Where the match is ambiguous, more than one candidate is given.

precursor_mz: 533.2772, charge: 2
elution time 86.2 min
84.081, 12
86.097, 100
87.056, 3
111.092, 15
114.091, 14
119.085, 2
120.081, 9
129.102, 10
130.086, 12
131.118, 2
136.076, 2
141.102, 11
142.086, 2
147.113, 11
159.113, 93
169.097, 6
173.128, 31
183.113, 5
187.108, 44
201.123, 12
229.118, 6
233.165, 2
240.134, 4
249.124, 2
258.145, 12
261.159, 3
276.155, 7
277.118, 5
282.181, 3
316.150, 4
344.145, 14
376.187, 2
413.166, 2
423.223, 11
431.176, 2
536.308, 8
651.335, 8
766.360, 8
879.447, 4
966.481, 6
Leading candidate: VSLDDLFEK
Confidence in the match: very strong, 99%
PTMs: none; Theoretical neutral mass: 1064.5390 Da; Error: +0.8 ppm; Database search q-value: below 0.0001; Protein match: Translation initiation factor IF-2 (infB, A0A0B6AWK9); Species: Priestia megaterium; Measured neutral mass: 1064.540 Da
Fragment assignments: imm K-NH3 (84.081), imm L/I (86.097), imm F (120.081), y1-H2O (129.102), y1-NH3 (130.086), y1 (147.113), a2 (159.113), b2-H2O (169.097), int. SL-CO (173.128), int. SL-H2O (183.113), b2 (187.108), int. SL (201.123), int. LD (229.118), int. LF-CO (233.165), int. FE-CO (249.124), y2-H2O (258.145), int. LF (261.159), y2 (276.155), int. FE (277.118), b3-H2O (282.181), int. SLD (316.150), int. LDD (344.145), int. DLF (376.187), y3 (423.223), int. SLDD (431.176), y4 (536.308), y5 (651.335), y6 (766.360), y7 (879.447), y8 (966.481)

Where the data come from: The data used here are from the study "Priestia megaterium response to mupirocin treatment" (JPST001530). Species of origin: Priestia megaterium NBRC 15308 = ATCC 14581. Sample conditions: strain: NBRC 15308 (ATCC 14581). Protease: trypsin. MS instrument: Q Exactive.